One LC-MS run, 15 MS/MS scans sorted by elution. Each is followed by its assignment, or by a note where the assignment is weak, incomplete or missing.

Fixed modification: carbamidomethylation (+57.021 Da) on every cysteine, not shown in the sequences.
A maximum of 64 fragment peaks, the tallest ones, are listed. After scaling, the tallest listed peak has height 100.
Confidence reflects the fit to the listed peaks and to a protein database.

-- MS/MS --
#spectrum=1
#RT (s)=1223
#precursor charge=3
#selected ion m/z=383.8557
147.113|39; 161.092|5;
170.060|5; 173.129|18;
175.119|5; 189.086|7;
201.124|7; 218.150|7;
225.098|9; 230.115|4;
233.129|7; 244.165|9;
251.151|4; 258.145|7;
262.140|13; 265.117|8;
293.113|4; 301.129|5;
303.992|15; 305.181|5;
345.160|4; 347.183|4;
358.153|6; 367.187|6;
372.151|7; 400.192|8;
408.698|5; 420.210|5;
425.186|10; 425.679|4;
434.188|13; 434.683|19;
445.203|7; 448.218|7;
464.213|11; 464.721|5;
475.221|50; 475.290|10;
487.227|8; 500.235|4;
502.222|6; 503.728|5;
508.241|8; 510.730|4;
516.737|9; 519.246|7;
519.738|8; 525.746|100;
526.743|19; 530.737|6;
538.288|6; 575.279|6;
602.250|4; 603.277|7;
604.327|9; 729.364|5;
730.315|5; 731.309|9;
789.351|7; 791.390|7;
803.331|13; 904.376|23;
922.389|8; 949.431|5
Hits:
- VTSEREWDK [near certain, 99%]
What each peak is:
525.746 → y8 2+
475.221 → y7 2+
147.113 → y1
173.129 → a2
262.140 → y2
516.737 → y8-H2O 2+
201.124 → b2
448.218 → y3
502.222 → b8 2+
575.279 → parent 2+
367.187 → y5 2+
949.431 → y7

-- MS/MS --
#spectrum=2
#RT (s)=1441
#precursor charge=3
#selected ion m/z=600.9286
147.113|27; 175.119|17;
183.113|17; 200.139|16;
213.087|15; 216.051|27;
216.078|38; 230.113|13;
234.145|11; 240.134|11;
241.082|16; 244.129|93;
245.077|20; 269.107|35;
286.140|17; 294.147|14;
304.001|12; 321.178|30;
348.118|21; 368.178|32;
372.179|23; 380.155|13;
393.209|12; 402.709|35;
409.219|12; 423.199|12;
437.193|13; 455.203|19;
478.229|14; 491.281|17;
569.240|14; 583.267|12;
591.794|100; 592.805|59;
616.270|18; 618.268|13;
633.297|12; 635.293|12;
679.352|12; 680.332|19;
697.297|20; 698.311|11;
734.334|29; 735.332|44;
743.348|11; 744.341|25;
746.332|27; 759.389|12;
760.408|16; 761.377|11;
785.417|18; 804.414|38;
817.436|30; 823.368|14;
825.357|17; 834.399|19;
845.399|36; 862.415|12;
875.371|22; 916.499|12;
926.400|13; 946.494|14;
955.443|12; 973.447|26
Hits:
- MHVSYQETQQM(+15.99)QM(+15.99)K [near certain, 99%]
What each peak is:
269.107 → b2
368.178 → b3
746.332 → b6
147.113 → y1
875.371 → b7
697.297 → y5
455.203 → b4
825.357 → y6
569.240 → y4
294.147 → y2
926.400 → y7
437.193 → b4-H2O
618.268 → b5
633.297 → y5-CH4SO

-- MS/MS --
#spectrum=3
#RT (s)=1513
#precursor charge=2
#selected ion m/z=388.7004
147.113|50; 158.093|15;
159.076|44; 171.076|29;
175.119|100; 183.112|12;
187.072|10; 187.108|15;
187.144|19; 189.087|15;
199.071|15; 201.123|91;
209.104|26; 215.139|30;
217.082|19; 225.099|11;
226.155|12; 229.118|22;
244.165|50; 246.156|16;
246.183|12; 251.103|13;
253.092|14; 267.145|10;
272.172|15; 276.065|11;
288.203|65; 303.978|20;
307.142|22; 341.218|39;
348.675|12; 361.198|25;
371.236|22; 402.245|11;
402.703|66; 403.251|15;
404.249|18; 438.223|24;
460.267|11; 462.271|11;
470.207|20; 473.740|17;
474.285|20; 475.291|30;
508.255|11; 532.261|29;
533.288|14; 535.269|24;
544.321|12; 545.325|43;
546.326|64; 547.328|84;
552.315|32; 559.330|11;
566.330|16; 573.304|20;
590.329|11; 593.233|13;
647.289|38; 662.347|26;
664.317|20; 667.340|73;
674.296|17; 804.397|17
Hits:
- DAQAFPK [very likely, 90%]
What each peak is:
244.165 → y2
147.113 → y1
159.076 → a2
573.304 → y5-NH3
226.155 → y2-H2O
590.329 → y5
462.271 → y4
187.072 → b2

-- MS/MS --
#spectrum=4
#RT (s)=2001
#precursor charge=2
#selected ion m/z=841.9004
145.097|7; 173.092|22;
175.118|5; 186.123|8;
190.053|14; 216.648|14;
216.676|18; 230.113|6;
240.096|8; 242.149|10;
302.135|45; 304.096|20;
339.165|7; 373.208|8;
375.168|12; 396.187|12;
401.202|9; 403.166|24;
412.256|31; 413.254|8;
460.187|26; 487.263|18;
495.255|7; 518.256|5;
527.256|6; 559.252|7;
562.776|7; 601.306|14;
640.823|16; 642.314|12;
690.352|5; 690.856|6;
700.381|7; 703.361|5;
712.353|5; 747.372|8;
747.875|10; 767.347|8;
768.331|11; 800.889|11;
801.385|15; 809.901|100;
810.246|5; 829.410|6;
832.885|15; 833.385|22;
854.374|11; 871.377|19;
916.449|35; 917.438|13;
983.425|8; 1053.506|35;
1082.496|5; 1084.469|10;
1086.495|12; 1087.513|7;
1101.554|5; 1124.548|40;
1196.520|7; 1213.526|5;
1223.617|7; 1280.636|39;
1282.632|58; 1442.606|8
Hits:
- (+42.01)-M(+15.99)NVGVAHSEVNPNTR [near certain, 99%]
What each peak is:
809.901 → parent-CH4SO 2+
1124.548 → y10
1280.636 → y12
916.449 → y8
1053.506 → y9
460.187 → b4
403.166 → b3
833.385 → parent-NH3 2+
304.096 → b2
487.263 → y4
640.823 → y12 2+
832.885 → parent-H2O 2+
601.306 → y5
190.053 → b1
375.168 → a3
396.187 → b4-CH4SO
854.374 → b8
747.875 → y14 2+ isotope
240.096 → b2-CH4SO
983.425 → b9
767.347 → b7
747.372 → y14 2+
495.255 → b5-CH4SO
562.776 → y10 2+
700.381 → y6
559.252 → b5
1196.520 → b11
1223.617 → y11
339.165 → b3-CH4SO
829.410 → y7
527.256 → y9 2+
690.856 → y13 2+ isotope
1082.496 → b10
175.118 → y1
518.256 → y9-H2O 2+
690.352 → y13 2+

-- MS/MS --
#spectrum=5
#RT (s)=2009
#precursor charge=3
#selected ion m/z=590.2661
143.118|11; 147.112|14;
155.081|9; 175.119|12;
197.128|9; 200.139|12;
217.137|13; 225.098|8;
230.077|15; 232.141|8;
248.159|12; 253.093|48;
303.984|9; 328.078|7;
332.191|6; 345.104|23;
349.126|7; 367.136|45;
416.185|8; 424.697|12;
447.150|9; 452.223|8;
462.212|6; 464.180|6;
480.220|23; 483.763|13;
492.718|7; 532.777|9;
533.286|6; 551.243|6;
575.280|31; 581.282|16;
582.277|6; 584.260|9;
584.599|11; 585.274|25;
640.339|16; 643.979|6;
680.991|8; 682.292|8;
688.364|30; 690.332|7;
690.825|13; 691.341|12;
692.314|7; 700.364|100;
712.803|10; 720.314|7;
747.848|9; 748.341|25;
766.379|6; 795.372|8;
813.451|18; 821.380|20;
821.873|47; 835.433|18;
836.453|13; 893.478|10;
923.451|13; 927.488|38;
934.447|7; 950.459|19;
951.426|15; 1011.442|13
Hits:
- QIDQNWYEGEHHGR [very likely, 90%]
What each peak is:
175.119 → y1
584.599 → parent-NH3 3+
584.260 → parent-H2O 3+
232.141 → y2
492.718 → y8 2+
692.314 → y6
Likely co-fragmented peptide: DHNIPGELER (2+, m/z 590.29): b2 253.093, b3 367.136, b4 480.220, y6 700.364, y7 813.451, y8 927.488

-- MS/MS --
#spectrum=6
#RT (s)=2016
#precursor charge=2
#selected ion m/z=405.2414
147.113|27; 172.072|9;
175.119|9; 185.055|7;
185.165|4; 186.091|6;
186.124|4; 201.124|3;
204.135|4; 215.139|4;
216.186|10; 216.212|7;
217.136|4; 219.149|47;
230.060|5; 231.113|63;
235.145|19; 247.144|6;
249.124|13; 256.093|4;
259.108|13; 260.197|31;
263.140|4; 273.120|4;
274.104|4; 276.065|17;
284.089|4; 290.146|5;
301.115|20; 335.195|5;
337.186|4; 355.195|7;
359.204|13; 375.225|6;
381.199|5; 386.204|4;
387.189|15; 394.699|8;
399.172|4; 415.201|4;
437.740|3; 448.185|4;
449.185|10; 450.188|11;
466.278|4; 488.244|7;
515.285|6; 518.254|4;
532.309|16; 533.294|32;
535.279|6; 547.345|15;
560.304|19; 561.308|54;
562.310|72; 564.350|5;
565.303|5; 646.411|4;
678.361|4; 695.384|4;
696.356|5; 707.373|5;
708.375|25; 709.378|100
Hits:
- YVVLTSK [very likely, 90%]
What each peak is:
147.113 → y1
235.145 → a2
547.345 → y5
335.195 → y3
263.140 → b2
646.411 → y6

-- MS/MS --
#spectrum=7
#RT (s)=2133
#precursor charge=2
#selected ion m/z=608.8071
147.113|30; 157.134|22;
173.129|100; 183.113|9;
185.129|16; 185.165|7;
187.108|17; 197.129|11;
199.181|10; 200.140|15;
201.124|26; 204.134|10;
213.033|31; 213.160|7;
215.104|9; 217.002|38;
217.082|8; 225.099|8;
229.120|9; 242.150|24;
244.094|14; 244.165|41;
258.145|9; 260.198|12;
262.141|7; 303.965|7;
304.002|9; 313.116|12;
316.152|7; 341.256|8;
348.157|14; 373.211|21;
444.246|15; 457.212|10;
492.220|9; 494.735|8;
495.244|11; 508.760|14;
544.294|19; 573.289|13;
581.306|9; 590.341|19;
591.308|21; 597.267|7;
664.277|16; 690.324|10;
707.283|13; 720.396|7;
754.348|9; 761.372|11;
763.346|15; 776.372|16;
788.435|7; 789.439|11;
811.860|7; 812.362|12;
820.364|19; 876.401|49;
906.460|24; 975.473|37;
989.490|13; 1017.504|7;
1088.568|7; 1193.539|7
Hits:
- GAIVDTSPDVDK [near certain, 99%]
What each peak is:
876.401 → y8
975.473 → y9
147.113 → y1
242.150 → b3
573.289 → y5
761.372 → y7
1088.568 → y10
262.141 → y2

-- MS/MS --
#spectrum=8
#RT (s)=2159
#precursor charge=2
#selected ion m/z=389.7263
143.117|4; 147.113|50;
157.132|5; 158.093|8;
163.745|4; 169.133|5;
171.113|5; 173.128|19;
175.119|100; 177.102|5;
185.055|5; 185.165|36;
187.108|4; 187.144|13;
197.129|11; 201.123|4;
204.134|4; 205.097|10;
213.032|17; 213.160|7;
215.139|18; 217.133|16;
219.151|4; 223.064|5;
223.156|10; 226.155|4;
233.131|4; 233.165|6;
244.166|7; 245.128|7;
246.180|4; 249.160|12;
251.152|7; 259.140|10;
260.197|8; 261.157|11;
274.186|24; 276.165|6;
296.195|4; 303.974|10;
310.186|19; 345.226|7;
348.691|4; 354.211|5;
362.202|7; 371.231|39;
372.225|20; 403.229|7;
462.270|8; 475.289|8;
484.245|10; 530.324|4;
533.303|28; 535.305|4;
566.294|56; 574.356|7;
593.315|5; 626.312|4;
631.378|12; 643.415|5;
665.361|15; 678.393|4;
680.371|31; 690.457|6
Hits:
- FGVITNK [very likely, 90%]
What each peak is:
147.113 → y1
631.378 → y6
261.157 → y2
205.097 → b2
475.289 → y4
362.202 → y3
574.356 → y5
177.102 → a2

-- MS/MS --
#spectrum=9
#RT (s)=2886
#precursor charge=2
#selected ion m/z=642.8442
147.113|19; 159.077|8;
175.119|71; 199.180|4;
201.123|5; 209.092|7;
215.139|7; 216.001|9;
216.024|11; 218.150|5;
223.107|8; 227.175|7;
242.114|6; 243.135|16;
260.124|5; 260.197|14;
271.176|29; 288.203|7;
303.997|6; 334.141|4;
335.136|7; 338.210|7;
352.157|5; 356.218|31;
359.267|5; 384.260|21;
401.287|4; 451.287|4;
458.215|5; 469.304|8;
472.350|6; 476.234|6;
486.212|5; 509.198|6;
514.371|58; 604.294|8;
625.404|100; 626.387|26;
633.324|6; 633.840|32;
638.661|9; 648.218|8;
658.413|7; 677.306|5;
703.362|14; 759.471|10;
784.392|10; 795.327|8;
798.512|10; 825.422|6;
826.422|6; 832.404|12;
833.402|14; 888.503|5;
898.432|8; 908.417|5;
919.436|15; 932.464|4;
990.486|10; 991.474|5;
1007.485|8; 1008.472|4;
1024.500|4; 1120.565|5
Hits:
- QPGNETADIVLK [near certain, 99%]
What each peak is:
633.840 → parent-H2O 2+
147.113 → y1
260.197 → y2
1007.485 → b10-H2O
795.327 → b8-H2O
658.413 → y6
209.092 → b2-NH3
509.198 → b5-NH3
472.350 → y4
888.503 → y8
908.417 → b9-H2O
1120.565 → b11-H2O
359.267 → y3
1008.472 → b10-NH3

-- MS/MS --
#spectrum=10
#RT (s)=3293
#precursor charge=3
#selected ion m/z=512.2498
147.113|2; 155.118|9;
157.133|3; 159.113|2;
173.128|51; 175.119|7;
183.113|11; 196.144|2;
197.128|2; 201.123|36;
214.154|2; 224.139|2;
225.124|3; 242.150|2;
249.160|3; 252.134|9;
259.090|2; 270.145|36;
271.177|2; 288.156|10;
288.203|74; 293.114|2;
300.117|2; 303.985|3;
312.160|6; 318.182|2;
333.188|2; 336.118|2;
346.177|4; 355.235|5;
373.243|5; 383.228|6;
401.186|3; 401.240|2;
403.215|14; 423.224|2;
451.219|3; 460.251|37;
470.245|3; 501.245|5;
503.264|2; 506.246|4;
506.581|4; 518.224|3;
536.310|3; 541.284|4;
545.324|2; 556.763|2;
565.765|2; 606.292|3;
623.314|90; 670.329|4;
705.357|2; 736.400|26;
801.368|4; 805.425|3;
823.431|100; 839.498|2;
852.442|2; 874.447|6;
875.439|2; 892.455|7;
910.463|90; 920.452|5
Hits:
- QLYESLMEAHASR [very likely, 90%]
What each peak is:
175.119 → y1
501.245 → y9 2+
506.581 → parent-H2O 3+ isotope
801.368 → y7
541.284 → y5
670.329 → y6
506.246 → parent-H2O 3+
470.245 → y4
401.186 → y7 2+
225.124 → b2-NH3
214.154 → a2
333.188 → y3
556.763 → y10-H2O 2+
242.150 → b2
224.139 → b2-H2O
565.765 → y10 2+

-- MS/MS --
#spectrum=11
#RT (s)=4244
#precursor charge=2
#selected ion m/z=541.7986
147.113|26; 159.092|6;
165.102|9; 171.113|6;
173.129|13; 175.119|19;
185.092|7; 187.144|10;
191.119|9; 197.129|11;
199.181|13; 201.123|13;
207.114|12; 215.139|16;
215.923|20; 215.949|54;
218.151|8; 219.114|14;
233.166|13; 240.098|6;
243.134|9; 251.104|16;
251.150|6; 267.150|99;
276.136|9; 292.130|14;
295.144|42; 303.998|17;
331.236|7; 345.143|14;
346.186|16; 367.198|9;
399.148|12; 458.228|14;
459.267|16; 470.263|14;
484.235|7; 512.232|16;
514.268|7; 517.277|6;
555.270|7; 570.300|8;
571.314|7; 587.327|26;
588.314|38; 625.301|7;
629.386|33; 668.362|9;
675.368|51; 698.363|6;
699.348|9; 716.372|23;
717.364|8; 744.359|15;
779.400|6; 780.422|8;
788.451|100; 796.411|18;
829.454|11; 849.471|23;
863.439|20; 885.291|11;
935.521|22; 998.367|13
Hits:
- FFLSQEIAK [near certain, 99%]
What each peak is:
788.451 → y7
267.150 → a2
675.368 → y6
295.144 → b2
147.113 → y1
935.521 → y8
458.228 → int(LSQE)
345.143 → int(SQE)
201.123 → y2-NH3
218.151 → y2
331.236 → y3
571.314 → y5-NH3

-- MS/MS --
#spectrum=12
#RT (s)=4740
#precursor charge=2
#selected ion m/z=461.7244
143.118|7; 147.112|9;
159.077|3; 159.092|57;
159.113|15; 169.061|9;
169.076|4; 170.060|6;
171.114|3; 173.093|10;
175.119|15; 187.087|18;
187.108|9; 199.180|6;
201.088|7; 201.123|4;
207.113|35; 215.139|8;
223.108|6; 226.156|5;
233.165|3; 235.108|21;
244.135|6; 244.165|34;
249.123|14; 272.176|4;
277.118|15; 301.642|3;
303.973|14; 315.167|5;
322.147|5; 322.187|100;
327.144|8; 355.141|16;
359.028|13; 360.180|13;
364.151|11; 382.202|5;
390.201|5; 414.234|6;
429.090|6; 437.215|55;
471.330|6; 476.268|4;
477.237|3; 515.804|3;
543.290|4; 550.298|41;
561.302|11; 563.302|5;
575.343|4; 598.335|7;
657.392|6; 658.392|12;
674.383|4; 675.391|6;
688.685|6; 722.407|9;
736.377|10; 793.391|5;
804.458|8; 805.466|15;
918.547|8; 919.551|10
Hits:
- EGWLDFR [near certain, 99%]
What each peak is:
322.187 → y2
159.092 → W immonium
437.215 → y3
550.298 → y4
355.141 → b3-H2O
175.119 → y1
360.180 → y5-NH3 2+
736.377 → y5
169.061 → b2-H2O
793.391 → y6
159.077 → a2

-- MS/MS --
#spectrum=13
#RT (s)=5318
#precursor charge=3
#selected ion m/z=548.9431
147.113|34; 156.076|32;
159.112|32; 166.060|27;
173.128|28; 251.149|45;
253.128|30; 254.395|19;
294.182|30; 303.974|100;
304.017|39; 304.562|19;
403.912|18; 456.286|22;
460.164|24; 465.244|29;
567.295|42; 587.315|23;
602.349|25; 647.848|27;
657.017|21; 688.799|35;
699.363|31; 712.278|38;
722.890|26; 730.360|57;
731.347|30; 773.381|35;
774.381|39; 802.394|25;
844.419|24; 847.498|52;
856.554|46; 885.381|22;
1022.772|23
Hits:
- KVDIMADAAYCIFK [near certain, 99%]
What each peak is:
730.360 → y5
567.295 → y4
773.381 → b7
147.113 → y1
294.182 → y2
844.419 → b8
587.315 → b5
456.286 → b4

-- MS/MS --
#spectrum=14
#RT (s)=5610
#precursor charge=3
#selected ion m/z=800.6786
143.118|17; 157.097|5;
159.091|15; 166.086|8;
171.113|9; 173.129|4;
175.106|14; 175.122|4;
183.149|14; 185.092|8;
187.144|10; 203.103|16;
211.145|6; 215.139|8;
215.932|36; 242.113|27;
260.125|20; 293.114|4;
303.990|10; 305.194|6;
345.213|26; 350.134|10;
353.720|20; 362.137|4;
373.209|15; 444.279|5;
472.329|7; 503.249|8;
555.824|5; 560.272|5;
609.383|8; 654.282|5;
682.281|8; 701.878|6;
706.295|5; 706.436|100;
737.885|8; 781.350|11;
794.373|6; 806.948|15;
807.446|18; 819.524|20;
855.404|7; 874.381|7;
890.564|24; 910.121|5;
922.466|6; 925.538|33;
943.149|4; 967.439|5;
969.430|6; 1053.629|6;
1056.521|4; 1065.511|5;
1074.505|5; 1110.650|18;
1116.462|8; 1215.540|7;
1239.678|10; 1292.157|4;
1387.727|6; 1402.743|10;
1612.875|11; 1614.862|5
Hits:
- HGTDDGVVWMNWQGSWYSM(+15.99)K [toss-up, 50%]
- HGTDDGVVWM(+15.99)NWQGSWYSMK [long shot, 10%]
Localization is not certain.
What each peak is, taking the likeliest candidate:
159.091 → W immonium
781.350 → b8
682.281 → b7
874.381 → y7
654.282 → a7
967.439 → b9
Likely co-fragmented peptide: TTGIVM(+15.99)DSGDGVTHTVPIYEGYALPHAILR (4+, m/z 800.66): b2 203.103, b3 260.125, b4 373.209, y5 609.383, y6 706.436, y7 819.524, y11 1239.678, y12 1402.743, y14 1612.875

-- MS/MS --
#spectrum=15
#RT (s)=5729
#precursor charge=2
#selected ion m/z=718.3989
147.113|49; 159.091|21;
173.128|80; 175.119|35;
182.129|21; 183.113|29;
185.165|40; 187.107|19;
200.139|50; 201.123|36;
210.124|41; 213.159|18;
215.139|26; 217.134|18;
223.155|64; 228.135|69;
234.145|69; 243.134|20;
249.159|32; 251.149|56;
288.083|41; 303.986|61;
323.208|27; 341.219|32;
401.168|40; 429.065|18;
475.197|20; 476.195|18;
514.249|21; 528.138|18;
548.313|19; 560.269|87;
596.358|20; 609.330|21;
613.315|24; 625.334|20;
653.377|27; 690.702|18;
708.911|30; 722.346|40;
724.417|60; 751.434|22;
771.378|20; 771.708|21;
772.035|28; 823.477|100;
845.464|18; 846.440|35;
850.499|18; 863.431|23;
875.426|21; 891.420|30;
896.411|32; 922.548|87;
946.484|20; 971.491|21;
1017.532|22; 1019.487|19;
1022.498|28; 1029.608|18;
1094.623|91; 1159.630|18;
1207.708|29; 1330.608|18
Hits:
- DGDLLVVAHDLIR [near certain, 99%]
What each peak is:
823.477 → y7
922.548 → y8
724.417 → y6
288.083 → b3
401.168 → b4
175.119 → y1
653.377 → y5
613.315 → b6
514.249 → b5

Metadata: The origin of the sample is Bos taurus. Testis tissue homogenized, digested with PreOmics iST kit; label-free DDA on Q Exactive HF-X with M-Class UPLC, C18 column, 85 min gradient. Digestion enzyme: trypsin. How were the ions fragmented? By HCD.